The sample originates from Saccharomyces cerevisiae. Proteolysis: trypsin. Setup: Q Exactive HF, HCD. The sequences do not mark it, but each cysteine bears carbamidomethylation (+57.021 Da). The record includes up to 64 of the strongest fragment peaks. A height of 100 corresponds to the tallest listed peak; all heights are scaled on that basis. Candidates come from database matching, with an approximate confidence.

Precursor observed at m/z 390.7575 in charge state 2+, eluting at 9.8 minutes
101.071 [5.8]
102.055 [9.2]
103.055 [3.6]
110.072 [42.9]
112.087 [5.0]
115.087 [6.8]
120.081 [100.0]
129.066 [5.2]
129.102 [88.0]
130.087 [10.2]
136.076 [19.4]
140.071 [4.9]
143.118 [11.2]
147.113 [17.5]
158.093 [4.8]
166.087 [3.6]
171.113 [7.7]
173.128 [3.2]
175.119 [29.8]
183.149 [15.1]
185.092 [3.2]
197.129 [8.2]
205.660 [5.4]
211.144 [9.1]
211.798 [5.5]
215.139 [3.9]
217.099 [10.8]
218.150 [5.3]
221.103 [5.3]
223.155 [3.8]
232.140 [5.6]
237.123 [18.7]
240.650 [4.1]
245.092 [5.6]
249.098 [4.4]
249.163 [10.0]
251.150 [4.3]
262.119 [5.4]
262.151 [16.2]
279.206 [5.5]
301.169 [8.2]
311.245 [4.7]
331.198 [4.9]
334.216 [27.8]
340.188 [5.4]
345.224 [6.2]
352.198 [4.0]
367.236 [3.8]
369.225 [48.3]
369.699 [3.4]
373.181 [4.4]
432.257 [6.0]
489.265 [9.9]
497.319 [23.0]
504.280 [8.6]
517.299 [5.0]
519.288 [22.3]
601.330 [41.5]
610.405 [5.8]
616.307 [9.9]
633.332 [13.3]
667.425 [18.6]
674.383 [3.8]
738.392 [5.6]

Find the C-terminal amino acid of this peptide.
Arginine [R].

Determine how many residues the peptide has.
7 amino acid residues.

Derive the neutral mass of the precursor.
Result 779.500 Da; calc: (m/z − 1.00728) × 2.

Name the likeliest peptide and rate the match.
IGIKPPR [98%]

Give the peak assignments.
{"y1": 175.12, "y3": 369.23, "y4": 497.32, "y4²⁺": 249.16, "y5": 610.41, "y6": 667.43, "y6²⁺": 334.22, "b2": 171.11, "y1-NH3": 158.09, "y3-NH3": 352.20, "y4-NH3²⁺": 240.65, "a2": 143.12, "immonium R-NH3": 112.09}

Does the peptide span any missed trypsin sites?
Zero.

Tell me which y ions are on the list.
y1, y3, y4, y5 and y6.

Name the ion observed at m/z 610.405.
m/z 610.405 is labelled y5, which refers to the last 5 residues (IKPPR), charge 1+.

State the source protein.
Cell division control protein 48 (CDC48, P25694), residues 243 to 249.